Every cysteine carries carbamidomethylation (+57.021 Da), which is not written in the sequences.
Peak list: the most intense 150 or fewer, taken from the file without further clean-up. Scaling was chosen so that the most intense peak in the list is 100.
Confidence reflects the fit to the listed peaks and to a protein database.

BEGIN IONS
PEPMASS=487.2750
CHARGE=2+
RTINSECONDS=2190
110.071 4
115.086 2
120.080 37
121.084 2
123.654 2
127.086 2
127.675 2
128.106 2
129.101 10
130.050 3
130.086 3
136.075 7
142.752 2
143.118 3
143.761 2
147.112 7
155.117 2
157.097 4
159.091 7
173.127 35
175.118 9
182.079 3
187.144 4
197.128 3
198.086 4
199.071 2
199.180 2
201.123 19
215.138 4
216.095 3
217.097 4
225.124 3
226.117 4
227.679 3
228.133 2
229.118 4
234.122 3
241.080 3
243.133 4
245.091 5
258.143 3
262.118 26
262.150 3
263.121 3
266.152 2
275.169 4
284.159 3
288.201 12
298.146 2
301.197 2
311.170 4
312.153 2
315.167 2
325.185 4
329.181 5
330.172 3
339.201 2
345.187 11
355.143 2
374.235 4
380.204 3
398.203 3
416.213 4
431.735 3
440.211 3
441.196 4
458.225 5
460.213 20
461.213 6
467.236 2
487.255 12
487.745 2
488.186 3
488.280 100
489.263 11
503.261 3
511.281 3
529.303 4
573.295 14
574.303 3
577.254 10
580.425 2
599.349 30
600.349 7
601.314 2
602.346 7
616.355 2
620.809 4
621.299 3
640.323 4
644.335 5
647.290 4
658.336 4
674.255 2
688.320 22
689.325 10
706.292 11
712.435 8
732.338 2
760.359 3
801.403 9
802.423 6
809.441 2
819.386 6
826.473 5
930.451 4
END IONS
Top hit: FNLPQVQK
Estimated confidence: 99%
Runners-up: nothing close
Protein's organism: Homo sapiens | Measured neutral mass: 972.535 Da | Residues whose order the peaks leave open: P4-Q5
Peak assignments: immonium F at 120.08 | immonium F iso1 at 121.08 | y1-H2O at 129.10 | y1-NH3 at 130.09 | y1 at 147.11 | a2 at 234.12 | b2-NH3 at 245.09 | y2-NH3 at 258.14 | b2 at 262.12 | b2 iso1 at 263.12 | y2 at 275.17 | int(NLP) at 325.19 | int(LPQ) at 339.20 | y3 at 374.24 | y5 at 599.35 | y5 iso1 at 600.35 | y6 at 712.44 | y7 at 826.47

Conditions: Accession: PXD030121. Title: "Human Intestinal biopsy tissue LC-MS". Derived from Homo sapiens. The sample: material: colon biopsy tissue; clinical group: severe ulcerative colitis; treatment: none (no infliximab history). The proteins had been digested by trypsin. Note that the data were acquired on Orbitrap Exploris 480 with HCD fragmentation.